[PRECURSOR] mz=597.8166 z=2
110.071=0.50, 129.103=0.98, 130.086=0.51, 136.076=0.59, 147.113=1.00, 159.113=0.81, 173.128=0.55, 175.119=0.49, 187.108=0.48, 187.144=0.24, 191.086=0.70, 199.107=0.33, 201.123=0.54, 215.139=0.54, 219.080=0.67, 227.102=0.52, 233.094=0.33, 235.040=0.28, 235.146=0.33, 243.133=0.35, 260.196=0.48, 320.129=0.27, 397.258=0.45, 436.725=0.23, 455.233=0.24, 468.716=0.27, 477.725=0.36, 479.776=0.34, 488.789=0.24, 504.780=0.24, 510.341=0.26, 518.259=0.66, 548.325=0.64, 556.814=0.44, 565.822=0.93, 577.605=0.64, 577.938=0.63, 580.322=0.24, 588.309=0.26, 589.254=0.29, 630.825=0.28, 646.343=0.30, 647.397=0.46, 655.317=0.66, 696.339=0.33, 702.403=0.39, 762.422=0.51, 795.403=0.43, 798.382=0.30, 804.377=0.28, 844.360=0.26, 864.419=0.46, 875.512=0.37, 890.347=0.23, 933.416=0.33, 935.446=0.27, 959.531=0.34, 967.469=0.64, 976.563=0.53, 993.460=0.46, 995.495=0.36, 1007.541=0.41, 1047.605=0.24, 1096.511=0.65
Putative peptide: M(+15.99)ATLDHLHLK (prob. 0.99)
Chemical formula: C52H87N15O15S; Intensity explained: 36%; Species: Homo sapiens; Order not fixed by the main ion series: none
Fragment assignments:
y1 147.11
y1-H2O 129.10
p-CH4SO^2+ 565.82
a2 191.09
b2 219.08
y8 976.56
y6 762.42
y1-NH3 130.09
imm. H 110.07
y2 260.20
y5 647.40
y3 397.26
y7 875.51
y8-H2O^2+ 479.78
y8-NH3 959.53
b7 798.38
b3 320.13
b8 935.45
y4 510.34
y8^2+ 488.79
y9 1047.61

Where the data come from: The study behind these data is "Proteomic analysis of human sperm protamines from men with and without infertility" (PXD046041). Sample origin: Homo sapiens. Recorded for this sample: material: sperm; extract: acid-extracted protamines, gel bands of protamine 1 and 2. The digest was prepared with trypsin. The instrument was Orbitrap Fusion Lumos.